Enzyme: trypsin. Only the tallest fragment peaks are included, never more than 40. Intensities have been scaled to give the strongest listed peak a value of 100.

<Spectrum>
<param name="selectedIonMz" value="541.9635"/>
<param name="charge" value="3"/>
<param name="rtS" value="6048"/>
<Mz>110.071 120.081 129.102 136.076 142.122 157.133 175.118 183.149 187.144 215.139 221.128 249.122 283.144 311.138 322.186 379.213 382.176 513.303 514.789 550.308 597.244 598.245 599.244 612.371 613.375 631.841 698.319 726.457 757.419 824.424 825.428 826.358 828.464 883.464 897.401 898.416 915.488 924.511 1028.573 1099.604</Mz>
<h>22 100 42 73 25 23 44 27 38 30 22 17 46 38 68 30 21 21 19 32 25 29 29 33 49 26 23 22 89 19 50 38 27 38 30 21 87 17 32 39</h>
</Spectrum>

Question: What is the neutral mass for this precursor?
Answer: Evaluating 3 × (m/z − 1.00728) gives 1622.869 Da.

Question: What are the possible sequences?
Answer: LTFYALSAPEKLDR [very strong]

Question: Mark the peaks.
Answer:
- 120.08: immonium F
- 757.42: y6
- 915.49: y8
- 136.08: immonium Y
- 283.14: internal FY-CO
- 175.12: y1
- 1099.60: y10
- 311.14: internal FY
- 187.14: a2
- 550.31: y10(2+)
- 1028.57: y9
- 215.14: b2
- 379.21: y6(2+)
- 828.46: y7
- 631.84: y11(2+)
- 221.13: internal TF-CO
- 382.18: internal FYA
- 514.79: y9(2+)
- 249.12: internal TF